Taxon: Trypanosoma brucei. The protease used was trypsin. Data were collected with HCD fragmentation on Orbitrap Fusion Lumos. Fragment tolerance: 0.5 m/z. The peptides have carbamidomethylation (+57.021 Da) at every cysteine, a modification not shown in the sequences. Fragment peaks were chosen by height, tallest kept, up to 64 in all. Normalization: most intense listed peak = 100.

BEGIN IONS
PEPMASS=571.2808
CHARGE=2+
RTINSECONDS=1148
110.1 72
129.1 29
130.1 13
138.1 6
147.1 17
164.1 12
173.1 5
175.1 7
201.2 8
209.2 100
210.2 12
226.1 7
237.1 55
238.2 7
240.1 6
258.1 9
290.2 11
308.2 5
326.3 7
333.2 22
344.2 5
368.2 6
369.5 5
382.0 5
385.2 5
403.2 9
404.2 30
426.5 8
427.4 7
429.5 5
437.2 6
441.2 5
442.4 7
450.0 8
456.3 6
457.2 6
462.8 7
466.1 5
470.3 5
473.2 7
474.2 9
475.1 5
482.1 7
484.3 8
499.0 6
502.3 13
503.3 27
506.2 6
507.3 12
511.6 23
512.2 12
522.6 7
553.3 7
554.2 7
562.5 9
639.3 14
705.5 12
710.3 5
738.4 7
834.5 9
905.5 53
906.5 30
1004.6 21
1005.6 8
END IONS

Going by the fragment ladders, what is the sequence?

In neutral form, the 2+ precursor at m/z 571.2808 has a mass of 1140.547 Da.

y series (read from the C-terminus; start 19.018, water plus a proton):
y1 147.1: +128.1 = K/Q
y(n) 333.2: +186.1 = a gap that could be W, or A + D, or E + G, or S + V
y(n) 404.2: +71.0 = A
y(n) 503.3: +99.1 = V
y(n) 705.5: +202.2 = a gap that could be A + M, or D + S, or T + T
y(n) 834.5: +129.0 = E
y(n) 905.5: +71.0 = A
y(n) 1004.6: +99.1 = V
Subtracting the last y ion from MH+: 137.0 = H

Reading the b ions from the N-terminus, with a proton (1.007) as the start:
b2 237.1: +236.1 = a gap that could be H + V
b3 308.2: +71.1 = A
b4 437.2: +129.0 = E
b6 639.3: +202.1 = a gap that could be A + M, or D + S, or T + T
b7 738.4: +99.1 = V

That gives HVAE<gap 202.1>VA<gap 186.1>(K/Q); these steps do not settle the rest.

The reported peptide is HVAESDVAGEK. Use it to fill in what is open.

SD accounts for the 202.1 gap (calc. 202.059).
GE accounts for the 186.1 gap (calc. 186.064).
Peptide mass: 1140.541 Da (calculated).

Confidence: 99%
Peak annotations: {"y1": 147.1, "y3": 333.2, "y4": 404.2, "y5": 503.3, "y7": 705.5, "y8": 834.5, "y9": 905.5, "y10": 1004.6, "b2": 237.1, "b3": 308.2, "b4": 437.2, "b6": 639.3, "b7": 738.4, "y1-H2O": 129.1, "y2-H2O": 258.1, "b3-H2O": 290.2, "a2": 209.2, "prec-H2O++": 562.5, "y9 iso1": 906.5, "y10 iso1": 1005.6}